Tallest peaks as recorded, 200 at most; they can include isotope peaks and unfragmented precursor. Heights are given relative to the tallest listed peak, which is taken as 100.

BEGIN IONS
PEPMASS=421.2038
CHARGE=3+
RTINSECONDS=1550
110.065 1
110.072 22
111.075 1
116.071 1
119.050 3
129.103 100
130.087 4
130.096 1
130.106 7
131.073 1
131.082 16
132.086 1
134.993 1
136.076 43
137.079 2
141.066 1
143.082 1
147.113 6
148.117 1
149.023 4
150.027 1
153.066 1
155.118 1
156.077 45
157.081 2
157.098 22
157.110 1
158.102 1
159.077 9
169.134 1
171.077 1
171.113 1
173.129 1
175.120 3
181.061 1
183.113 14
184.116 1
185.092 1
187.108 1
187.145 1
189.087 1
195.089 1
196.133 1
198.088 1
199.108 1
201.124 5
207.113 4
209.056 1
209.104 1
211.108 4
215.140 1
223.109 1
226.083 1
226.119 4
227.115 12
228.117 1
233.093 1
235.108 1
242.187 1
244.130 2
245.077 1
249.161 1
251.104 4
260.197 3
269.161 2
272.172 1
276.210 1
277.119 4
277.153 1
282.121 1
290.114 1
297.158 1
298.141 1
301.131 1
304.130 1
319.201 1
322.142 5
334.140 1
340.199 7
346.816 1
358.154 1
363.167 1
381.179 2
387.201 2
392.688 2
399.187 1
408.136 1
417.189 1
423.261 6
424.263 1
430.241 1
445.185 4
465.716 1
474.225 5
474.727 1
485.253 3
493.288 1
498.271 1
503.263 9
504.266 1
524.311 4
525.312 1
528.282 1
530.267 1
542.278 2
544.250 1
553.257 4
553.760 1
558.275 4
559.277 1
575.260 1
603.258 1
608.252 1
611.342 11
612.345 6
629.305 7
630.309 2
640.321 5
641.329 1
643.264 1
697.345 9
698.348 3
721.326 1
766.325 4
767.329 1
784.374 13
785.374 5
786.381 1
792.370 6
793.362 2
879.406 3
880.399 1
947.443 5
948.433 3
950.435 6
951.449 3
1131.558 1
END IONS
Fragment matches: {"110.072": "immonium H", "111.075": "immonium H isotope", "129.103": "a_2", "130.106": "a_2 isotope", "131.082": "int. SA-CO", "132.086": "int. SA-CO isotope", "136.076": "immonium Y", "137.079": "immonium Y isotope", "141.066": "int. SA-H2O", "156.077": "y_1", "157.081": "y_1 isotope", "157.098": "b_2", "158.102": "b_2 isotope", "159.077": "int. SA", "187.108": "int. VS", "195.089": "int. GH", "207.113": "int. AY-CO", "209.104": "y_2-H2O", "223.109": "int. YS-CO", "226.119": "b_3-H2O", "227.115": "y_2", "228.117": "y_2 isotope", "233.093": "int. YS-H2O", "235.108": "int. AY", "244.130": "b_3", "249.161": "int. YI-CO", "251.104": "int. YS", "277.153": "int. YI", "282.121": "int. SGH", "297.158": "b_4-H2O", "301.131": "int. HY", "304.130": "int. SAY-H2O", "322.142": "int. SAY", "340.199": "y_3", "358.154": "int. GHY", "392.688": "y_7^2+", "445.185": "int. YSGH", "474.225": "y_8^2+", "474.727": "y_8^2+ isotope", "485.253": "y_4-H2O", "503.263": "y_4", "504.266": "y_4 isotope", "544.250": "y_10-H2O^2+", "553.257": "y_10^2+", "553.760": "y_10^2+ isotope", "640.321": "y_5", "641.329": "y_5 isotope", "697.345": "y_6", "698.348": "y_6 isotope", "784.374": "y_7", "785.374": "y_7 isotope", "786.381": "y_7 2nd isotope", "947.443": "y_8"}
Sequence: GVSAYSGHYIAH (prob. 99%)
Matched intensity: 69% | Protein match: Ubiquitin carboxyl-terminal hydrolase 48 (USP48, Q86UV5) | Organism: Homo sapiens | Measured neutral mass: 1260.590 Da

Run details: Sample source (organism): Homo sapiens. Fragment ions were generated by HCD.